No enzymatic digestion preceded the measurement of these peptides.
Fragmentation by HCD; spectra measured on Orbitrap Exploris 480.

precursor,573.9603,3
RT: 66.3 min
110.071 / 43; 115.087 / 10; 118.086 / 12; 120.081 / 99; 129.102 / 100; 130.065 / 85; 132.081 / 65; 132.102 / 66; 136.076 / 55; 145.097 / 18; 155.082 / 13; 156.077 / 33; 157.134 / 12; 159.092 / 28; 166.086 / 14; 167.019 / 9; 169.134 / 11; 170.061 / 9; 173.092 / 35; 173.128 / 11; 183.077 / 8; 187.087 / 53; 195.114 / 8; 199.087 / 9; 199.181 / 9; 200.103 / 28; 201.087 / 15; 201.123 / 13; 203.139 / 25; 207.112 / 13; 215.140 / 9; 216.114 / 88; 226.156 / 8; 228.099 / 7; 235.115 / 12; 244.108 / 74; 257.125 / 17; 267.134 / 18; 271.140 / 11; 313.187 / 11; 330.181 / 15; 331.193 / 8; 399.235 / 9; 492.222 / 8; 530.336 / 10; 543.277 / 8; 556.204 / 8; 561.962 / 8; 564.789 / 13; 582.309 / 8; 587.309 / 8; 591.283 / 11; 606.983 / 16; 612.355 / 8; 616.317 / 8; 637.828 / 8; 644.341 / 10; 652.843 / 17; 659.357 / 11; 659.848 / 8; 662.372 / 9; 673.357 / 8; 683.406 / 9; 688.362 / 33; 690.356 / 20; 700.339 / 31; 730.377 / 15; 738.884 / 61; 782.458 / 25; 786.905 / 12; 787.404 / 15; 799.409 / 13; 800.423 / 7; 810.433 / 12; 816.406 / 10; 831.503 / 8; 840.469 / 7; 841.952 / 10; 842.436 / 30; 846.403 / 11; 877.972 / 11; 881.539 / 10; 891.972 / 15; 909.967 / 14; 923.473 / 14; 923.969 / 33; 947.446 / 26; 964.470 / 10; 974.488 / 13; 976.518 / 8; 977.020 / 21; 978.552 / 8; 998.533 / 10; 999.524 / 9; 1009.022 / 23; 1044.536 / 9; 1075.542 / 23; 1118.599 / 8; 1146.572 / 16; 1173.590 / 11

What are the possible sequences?
GWTANMERIMKAQAL
Estimated confidence: 0.99

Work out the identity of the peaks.
216.11 a2+
244.11 b2+
132.10 y1+
738.88 y13++
688.36 y12++
159.09 imm. W
203.14 y2+
652.84 y11++
730.38 y13-NH3++
313.19 y3-H2O+
271.14 internal AQA
644.34 y6-NH3+
530.34 y5+
399.24 internal ERI
331.19 y3+
587.31 y10-NH3++

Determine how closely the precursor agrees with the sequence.
Calc. m/z 573.9605, error -0.3 ppm.

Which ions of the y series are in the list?
y1, y2, y3, y5, y11, y12 and y13.

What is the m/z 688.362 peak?
The signal at m/z 688.362 is annotated y12++: the last 12 residues (ANMERIMKAQAL), charge 2+.